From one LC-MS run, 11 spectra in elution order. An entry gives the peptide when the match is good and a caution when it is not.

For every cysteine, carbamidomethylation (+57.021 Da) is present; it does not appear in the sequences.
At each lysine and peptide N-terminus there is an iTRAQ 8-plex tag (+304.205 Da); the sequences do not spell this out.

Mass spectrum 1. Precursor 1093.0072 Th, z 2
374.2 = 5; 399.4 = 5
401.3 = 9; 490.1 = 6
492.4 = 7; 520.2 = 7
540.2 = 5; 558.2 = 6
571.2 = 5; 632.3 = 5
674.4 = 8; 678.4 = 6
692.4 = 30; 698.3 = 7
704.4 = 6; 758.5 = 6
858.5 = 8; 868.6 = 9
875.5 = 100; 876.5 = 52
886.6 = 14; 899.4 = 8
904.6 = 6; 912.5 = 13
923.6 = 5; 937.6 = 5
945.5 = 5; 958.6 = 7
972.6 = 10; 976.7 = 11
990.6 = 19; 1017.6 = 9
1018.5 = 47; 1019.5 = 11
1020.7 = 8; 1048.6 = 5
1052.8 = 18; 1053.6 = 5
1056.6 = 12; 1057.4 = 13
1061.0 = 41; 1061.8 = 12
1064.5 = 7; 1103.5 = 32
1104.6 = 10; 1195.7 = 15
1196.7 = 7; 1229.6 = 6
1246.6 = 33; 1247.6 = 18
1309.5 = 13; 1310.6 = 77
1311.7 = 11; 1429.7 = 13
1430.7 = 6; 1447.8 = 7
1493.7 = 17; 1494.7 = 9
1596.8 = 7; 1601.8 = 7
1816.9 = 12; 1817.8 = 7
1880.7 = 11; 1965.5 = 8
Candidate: SQGDM(ox)QDLN(deam)GNNQSVTR
Assignment confidence: high, 90%
Modified residues: oxidation on M5 and deamidation on N9
Explained intensity: 48%
Annotated peaks:
a2 492.4
b2 520.2
b4-H2O 674.4
b4 692.4
y6 704.4
y8-NH3 858.5
y8 875.5
y8 M+1 876.5
y9-H2O 972.6
y9 990.6
b7-H2O 1064.5
y10 1103.5
y10 M+1 1104.6
b8 1195.7
b8 M+1 1196.7
b9 1310.6
b9 M+1 1311.7
y13 1493.7
y13 M+1 1494.7

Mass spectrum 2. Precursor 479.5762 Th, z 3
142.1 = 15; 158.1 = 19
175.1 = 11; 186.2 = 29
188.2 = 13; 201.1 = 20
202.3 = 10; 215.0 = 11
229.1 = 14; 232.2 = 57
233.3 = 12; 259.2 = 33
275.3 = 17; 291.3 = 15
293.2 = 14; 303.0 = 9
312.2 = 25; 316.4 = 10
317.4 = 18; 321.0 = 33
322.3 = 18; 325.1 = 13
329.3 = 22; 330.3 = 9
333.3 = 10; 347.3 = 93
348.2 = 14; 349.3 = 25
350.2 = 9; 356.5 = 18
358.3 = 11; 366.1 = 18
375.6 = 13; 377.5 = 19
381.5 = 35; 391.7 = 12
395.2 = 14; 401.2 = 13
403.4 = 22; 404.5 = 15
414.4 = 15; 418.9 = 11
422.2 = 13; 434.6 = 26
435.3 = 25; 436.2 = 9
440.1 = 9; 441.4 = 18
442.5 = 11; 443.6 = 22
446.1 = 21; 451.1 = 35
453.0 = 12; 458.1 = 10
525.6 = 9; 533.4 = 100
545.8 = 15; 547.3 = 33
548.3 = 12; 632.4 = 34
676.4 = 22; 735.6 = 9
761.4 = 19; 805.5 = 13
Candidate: EVVEEAEN(deam)GR
Assignment confidence: very high, 99%
Modified residues: deamidation on N8
Explained intensity: 38%
Annotated peaks:
y1-NH3 158.1
y1 175.1
y2 232.2
y3 347.3
b4^2 381.5
y7^2 403.4
b5^2 446.1
y8^2 453.0
b2 533.4
b7^2 545.8
y5 547.3
y5 M+1 548.3
y6 676.4
b4 761.4
y7 805.5

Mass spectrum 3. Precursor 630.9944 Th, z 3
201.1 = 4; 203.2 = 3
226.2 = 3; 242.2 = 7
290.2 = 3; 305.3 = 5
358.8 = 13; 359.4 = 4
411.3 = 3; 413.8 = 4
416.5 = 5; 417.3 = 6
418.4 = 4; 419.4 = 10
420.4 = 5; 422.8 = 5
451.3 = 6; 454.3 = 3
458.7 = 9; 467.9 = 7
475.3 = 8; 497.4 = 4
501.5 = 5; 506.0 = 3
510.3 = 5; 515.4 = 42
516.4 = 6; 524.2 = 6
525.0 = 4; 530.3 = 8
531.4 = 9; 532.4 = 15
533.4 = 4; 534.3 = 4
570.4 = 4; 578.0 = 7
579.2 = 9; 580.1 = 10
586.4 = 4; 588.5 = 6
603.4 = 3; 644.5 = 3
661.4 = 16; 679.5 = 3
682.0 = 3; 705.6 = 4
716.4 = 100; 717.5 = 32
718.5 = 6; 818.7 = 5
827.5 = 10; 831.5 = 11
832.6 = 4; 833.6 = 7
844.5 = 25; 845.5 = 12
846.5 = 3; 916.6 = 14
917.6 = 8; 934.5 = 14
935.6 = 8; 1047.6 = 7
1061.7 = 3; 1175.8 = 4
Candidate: NLEN(deam)GTLQPSDLER
Assignment confidence: moderate, 80%
Alternative assignments: none of these (very low, 20%)
Annotated peaks:
y6^2 358.8
y3 417.3
b1 419.4
y7^2 422.8
y4 or b2 532.4
b8-H2O^2 579.2
b8^2 588.5
b3-NH3 644.5
b3 661.4
y6 716.4
y6 M+1 717.5
y7-NH3 827.5
b5 833.6
y7 844.5
y7 M+1 845.5
b6-H2O 916.6
b6-H2O M+1 917.6
b6 934.5
b6 M+1 935.6
b7 1047.6
b8 1175.8

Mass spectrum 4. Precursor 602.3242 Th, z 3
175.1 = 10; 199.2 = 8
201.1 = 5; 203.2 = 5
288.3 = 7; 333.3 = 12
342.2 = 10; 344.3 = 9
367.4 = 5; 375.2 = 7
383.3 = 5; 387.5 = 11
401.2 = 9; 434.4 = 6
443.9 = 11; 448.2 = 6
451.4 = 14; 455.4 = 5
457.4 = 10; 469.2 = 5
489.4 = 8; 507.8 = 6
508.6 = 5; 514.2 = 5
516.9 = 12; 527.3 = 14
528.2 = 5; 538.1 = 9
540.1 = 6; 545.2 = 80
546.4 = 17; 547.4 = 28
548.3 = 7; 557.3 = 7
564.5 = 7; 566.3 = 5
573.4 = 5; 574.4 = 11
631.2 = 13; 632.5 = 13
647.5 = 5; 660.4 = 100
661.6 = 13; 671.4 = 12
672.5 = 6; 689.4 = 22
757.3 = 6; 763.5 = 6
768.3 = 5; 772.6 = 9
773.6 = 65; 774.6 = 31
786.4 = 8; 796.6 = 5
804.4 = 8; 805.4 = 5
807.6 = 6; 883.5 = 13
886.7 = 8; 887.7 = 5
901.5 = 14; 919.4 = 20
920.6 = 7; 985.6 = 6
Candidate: EIIIIDDGSPDGTR
Assignment confidence: very high, 99%
Modified residues: only the fixed ones
Explained intensity: 67%
Annotated peaks:
y1 175.1
y3 333.3
b1 434.4
b5^2 443.9
y4 448.2
y9-H2O^2 451.4
y10^2 516.9
y5-H2O 527.3
y5-H2O M+1 528.2
y5 545.2
y5 M+1 546.4
b2 547.4
b2 M+1 548.3
y11^2 573.4
b9^2 631.2
a3 632.5
b3 660.4
b3 M+1 661.6
y7 689.4
b4 773.6
b4 M+1 774.6
y8 804.4
y8 M+1 805.4
b5 886.7
b5 M+1 887.7
y9 919.4
y9 M+1 920.6

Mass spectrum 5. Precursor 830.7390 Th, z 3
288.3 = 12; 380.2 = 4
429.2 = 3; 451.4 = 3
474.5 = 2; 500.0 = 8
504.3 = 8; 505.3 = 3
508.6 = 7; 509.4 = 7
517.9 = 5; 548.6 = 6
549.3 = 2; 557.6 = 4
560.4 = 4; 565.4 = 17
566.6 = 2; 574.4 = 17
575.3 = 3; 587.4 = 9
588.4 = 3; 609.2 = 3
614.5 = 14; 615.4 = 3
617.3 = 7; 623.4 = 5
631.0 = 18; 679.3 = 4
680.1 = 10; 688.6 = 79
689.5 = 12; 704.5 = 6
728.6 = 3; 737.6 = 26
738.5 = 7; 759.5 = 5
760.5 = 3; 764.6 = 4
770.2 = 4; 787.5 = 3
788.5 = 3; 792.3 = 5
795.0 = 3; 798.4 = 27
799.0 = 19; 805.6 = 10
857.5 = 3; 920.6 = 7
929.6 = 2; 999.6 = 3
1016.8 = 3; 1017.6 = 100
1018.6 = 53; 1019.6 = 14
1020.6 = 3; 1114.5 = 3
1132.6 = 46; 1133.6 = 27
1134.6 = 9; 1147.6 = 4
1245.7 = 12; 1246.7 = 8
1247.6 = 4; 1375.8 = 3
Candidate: RGS(ph)GDTSSLIDPDTSLSELR
Assignment confidence: low, 55%
Alternative assignments: none of these (low, 45%)
Annotated peaks:
y2 288.3
b5-H3PO4^2 380.2
b7-H3PO4^2 474.5
y4 504.3
y4 M+1 505.3
y9^2 509.4
b8-H3PO4^2 517.9
b9-H3PO4^2 574.4
b3-H3PO4 587.4
b3-H3PO4 M+1 588.4
y11-H2O^2 or b9-H2O^2 614.5
b10-H3PO4^2 631.0
y12^2 or b10^2 680.1
b11-H3PO4^2 688.6
y6 704.5
b11^2 737.6
b5-H3PO4 759.5
y7-H2O 787.5
y7-NH3 788.5
precursor-H3PO4^3 798.4
y7 805.6
b5 857.5
y8 920.6
y9-H2O 999.6
y9 1017.6
y9 M+1 1018.6
y10 or b8 1132.6
b9-H3PO4 1147.6
b9 or y11 1245.7
b11-H3PO4 1375.8

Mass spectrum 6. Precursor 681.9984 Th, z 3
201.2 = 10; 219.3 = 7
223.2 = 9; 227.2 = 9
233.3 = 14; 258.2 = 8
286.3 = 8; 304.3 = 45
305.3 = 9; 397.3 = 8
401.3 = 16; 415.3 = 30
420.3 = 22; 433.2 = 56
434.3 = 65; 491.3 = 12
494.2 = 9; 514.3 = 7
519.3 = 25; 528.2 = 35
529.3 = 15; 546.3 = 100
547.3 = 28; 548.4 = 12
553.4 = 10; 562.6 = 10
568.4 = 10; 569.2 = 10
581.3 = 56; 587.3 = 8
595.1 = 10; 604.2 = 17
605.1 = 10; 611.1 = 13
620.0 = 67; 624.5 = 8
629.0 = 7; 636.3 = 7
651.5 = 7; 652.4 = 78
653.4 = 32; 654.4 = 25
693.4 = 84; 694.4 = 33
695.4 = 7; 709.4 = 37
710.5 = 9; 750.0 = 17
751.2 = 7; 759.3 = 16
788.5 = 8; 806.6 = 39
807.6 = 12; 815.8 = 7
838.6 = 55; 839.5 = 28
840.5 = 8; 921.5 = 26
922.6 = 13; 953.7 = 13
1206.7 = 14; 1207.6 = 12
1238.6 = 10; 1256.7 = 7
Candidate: EFAGEDT(-h2o)SDLFLEER
Assignment confidence: low, 45%
Alternative assignments: EFAGEDTS(-h2o)DLFLEER (very low, 35%); EFAGED(-h2o)TSDLFLEER (very low, 5%); none of these (very low, 15%)
Annotated peaks, taking the likeliest candidate:
y2-H2O 286.3
y2 304.3
y3-H2O 415.3
y3 433.2
b1 434.3
y4 or y9^2 546.3
a2 or b8-H2O^2 553.4
b8^2 562.6
b2 581.3
y10^2 604.2
b9-H2O^2 611.1
b9^2 620.0
a3 624.5
b3 652.4
b3 M+1 653.4
y5 693.4
y5 M+1 694.4
b4 709.4
b4 M+1 710.5
b11^2 750.0
y6-H2O 788.5
y6 or b12^2 806.6
b5 838.6
b5 M+1 839.5
y7 921.5
y7 M+1 922.6
b6 953.7
y10 1206.7
y10 M+1 1207.6
b9 1238.6

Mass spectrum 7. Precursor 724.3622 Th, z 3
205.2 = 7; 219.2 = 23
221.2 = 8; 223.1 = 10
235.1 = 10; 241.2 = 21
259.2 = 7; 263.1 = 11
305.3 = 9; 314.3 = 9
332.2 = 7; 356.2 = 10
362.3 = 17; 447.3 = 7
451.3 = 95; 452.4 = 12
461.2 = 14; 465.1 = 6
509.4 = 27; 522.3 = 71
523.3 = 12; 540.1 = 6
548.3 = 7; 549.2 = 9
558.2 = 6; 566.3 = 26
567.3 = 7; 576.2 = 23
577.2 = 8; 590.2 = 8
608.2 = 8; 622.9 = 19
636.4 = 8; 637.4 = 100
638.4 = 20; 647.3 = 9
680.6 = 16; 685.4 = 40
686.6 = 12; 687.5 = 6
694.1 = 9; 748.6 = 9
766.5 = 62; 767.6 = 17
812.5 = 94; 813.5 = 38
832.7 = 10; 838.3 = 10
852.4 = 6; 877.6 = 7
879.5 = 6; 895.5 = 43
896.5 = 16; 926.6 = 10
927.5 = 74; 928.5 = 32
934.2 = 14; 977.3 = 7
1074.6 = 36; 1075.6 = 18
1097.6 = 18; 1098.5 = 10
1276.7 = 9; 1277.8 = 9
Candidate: GFGFVDFN(deam)SEEDAK
Assignment confidence: high, 90%
Modified residues: deamidation on N8
Explained intensity: 74%
Annotated peaks:
b1 362.3
y1 451.3
y1 M+1 452.4
b2 509.4
y2 522.3
y2 M+1 523.3
b3-H2O 548.3
y7^2 549.2
b3 566.3
b3 M+1 567.3
y8^2 622.9
y3 637.4
y3 M+1 638.4
y9^2 680.6
a4 685.4
y4 766.5
y4 M+1 767.6
b5 812.5
b5 M+1 813.5
y5-H2O 877.6
y5 895.5
y5 M+1 896.5
b6 927.5
b6 M+1 928.5
b7 1074.6
b7 M+1 1075.6
y7 1097.6
y7 M+1 1098.5
b9 1276.7

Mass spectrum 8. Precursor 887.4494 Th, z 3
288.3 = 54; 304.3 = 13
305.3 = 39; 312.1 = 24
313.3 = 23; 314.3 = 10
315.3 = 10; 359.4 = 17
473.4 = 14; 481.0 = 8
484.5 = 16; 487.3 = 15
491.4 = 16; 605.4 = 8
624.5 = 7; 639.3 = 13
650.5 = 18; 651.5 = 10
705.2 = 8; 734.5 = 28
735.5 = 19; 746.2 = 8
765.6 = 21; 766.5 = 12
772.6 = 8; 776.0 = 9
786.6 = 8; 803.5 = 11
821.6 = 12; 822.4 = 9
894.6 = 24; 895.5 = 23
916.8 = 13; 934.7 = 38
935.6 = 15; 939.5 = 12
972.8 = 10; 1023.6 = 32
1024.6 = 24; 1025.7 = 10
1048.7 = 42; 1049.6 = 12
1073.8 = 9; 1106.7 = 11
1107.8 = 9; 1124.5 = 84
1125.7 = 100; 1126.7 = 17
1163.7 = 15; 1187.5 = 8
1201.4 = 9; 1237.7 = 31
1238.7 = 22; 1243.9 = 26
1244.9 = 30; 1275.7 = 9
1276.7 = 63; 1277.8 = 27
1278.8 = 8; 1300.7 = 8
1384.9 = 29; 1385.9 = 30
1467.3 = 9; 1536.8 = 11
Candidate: SVNESLN(deam)NLFITEEDYQALR
Assignment confidence: moderate, 65%
Alternative assignments: SVNESLNN(deam)LFITEEDYQALR (very low, 25%)
Annotated peaks, taking the likeliest candidate:
y2 288.3
y3 359.4
b2-H2O 473.4
y4 487.3
b2 491.4
b3 605.4
y5 650.5
y5 M+1 651.5
b4 734.5
y6 765.6
y6 M+1 766.5
b5-H2O 803.5
b5 821.6
y7 894.6
b6 934.7
b6 M+1 935.6
y8 1023.6
y8 M+1 1024.6
y9-H2O 1106.7
y9-H2O M+1 1107.8
y9 1124.5
b8 1163.7
b18^2 1187.5
y10 1237.7
y10 M+1 1238.7
b19^2 1243.9
b9 1276.7
b9 M+1 1277.8
y11 1384.9
y11 M+1 1385.9
b11 1536.8

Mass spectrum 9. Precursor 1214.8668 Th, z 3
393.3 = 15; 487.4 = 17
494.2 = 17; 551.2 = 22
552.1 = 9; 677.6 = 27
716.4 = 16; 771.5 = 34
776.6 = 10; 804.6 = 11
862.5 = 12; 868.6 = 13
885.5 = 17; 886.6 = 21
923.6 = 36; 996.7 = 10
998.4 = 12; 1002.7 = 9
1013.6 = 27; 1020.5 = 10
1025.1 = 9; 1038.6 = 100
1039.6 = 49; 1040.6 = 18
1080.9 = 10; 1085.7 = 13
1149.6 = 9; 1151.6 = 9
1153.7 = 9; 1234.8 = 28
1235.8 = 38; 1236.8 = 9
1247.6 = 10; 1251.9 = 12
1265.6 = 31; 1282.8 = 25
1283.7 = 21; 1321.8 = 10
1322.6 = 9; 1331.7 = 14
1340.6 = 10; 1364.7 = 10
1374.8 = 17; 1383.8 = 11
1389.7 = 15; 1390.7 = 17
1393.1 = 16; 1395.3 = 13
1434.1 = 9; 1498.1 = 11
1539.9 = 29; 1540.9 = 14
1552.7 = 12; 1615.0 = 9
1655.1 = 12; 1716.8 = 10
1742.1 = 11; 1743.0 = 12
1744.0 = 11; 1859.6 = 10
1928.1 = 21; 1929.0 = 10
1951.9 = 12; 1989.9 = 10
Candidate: SGDLVFDPVSAFDSGEYYCEAQNGYGTAM(diox)R
Assignment confidence: very low, 35%
Alternative assignments: none of these (moderate, 65%)
Annotated peaks:
b4 677.6
b5 776.6
b7 1038.6
b7 M+1 1039.6
b9 1234.8
b10 1321.8
b10 M+1 1322.6
b11-H2O 1374.8
y12 1389.7
b11 1393.1
y25^2 1434.1
b12 1539.9
b12 M+1 1540.9
y13 1552.7
b13 1655.1
b14 1742.1
b14 M+1 1743.0
b16 1928.1
b16 M+1 1929.0

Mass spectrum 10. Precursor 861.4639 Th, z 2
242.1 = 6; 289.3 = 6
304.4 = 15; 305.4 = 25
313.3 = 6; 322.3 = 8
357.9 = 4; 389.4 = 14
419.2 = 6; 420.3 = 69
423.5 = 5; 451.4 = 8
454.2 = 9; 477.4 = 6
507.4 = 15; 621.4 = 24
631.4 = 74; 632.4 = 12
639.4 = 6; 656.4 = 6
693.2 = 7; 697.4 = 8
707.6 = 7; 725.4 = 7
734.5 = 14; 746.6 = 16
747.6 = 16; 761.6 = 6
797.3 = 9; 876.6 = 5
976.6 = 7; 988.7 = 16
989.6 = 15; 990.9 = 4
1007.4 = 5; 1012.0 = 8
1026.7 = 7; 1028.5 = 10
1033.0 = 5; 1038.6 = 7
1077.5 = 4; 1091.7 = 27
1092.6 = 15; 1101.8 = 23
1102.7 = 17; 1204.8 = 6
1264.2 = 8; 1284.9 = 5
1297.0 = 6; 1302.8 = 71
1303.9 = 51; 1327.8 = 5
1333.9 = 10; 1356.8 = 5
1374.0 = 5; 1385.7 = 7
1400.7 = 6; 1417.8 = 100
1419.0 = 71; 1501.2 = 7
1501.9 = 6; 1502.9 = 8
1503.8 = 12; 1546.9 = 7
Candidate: N(deam)SNILEDLETLR
Assignment confidence: high, 95%
Modified residues: deamidation on N1
Explained intensity: 66%
Annotated peaks:
y3 389.4
b1 420.3
b2 507.4
b3 621.4
y5 631.4
y5 M+1 632.4
b4 734.5
y6 746.6
b6 976.6
y8 988.7
b7 1091.7
b7 M+1 1092.6
y9 1101.8
y9 M+1 1102.7
b8 1204.8
y11-H2O 1284.9
y11 1302.8
y11 M+1 1303.9
b9 1333.9
b10-NH3 1417.8
b10-NH3 M+1 1419.0

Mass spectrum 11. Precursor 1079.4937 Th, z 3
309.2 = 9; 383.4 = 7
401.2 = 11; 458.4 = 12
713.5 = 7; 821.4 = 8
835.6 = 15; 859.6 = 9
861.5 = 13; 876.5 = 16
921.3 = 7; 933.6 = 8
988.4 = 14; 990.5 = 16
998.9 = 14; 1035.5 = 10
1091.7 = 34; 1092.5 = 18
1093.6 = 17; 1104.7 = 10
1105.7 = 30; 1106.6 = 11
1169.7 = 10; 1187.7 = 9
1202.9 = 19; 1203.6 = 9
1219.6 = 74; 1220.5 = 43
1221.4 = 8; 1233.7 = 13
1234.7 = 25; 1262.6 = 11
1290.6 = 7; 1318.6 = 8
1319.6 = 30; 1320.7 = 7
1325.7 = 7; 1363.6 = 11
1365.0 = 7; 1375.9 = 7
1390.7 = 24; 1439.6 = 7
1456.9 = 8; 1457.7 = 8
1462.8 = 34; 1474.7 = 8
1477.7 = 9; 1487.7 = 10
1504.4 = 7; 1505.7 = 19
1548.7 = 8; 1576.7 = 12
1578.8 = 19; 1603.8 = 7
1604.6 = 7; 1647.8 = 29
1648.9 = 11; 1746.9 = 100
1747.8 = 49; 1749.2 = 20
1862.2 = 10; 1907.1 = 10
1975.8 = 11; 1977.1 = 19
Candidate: M(ox)YENFVEEVDAVDNGISQW(diox)AEGEPR
Assignment confidence: low, 40%
Alternative assignments: none of these (low, 60%)
Annotated peaks:
y3-H2O 383.4
y4 458.4
y7 876.5
b14^2 or b5-NH3 988.4
y9 1091.7
y9 M+1 1092.5
b6 1104.7
y10-NH3 1187.7
b7 1233.7
b20^2 1325.7
y12 1375.9
b10 1576.7
b11 1647.8
b11 M+1 1648.9
b12 1746.9
b12 M+1 1747.8

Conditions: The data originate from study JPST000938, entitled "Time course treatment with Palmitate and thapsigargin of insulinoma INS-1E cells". Species of origin: Rattus rattus. The sample: material: INS-1E insulinoma cells; strain: INS-1E. Protease: trypsin. Spectra were recorded on LTQ Orbitrap Velos using CID fragmentation. MS2 resolution: low (0.5 m/z tolerance).